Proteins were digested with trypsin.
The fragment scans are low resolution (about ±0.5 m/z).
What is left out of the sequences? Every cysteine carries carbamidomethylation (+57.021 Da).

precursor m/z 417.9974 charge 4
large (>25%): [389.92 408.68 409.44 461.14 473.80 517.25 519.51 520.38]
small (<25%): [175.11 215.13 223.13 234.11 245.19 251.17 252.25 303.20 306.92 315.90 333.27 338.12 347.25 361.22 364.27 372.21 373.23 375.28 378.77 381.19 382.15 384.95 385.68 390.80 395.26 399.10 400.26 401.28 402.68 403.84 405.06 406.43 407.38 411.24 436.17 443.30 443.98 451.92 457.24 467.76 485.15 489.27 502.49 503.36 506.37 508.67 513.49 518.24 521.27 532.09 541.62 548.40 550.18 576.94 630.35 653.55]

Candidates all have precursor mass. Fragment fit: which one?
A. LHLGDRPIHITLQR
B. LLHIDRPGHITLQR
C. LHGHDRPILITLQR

A, LHLGDRPIHITLQR.

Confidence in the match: 0.99
Peak assignments:
473.80,y12^3
520.38,b9^2
519.51,y13^3
517.25,y4
251.17,b2
436.17,y11^3
315.90,y5^2
378.77,y9^3
364.27,b3
175.11,y1
303.20,y2
630.35,y5